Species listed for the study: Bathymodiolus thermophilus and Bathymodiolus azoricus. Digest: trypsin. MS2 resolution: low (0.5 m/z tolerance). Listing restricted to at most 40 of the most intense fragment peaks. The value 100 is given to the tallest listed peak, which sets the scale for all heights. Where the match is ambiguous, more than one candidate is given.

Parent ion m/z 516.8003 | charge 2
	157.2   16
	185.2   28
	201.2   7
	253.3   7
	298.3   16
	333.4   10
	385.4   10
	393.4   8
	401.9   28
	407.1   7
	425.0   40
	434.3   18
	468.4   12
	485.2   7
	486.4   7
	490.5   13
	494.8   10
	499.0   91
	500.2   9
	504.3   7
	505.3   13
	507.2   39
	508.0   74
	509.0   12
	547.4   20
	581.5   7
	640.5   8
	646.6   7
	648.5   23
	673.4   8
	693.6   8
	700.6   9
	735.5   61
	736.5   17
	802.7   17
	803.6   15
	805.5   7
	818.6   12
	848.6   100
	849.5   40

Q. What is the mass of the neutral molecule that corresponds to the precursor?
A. 1031.586 Da = 2 × (m/z − 1.00728).

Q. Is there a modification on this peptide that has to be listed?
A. No, none to report.

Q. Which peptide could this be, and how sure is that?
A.
* AIISTITDAK, 99%

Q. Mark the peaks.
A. y8 at 848.6 | parent-H2O 2+ at 508.0 | y7 at 735.5 | y8 2+ at 425.0 | y8 13C at 849.5 | b2 at 185.2 | y6 at 648.5 | y5 at 547.4 | y4 at 434.3 | y7 13C at 736.5 | b3 at 298.3 | a2 at 157.2 | b5-H2O at 468.4 | y3 at 333.4 | b4 at 385.4 | b7 at 700.6 | y2-NH3 at 201.2 | b6-H2O at 581.5

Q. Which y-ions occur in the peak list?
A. y3, y4, y5, y6, y7 and y8.

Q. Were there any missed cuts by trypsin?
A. Missed sites: 0.

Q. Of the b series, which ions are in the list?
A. b2, b3, b4 and b7.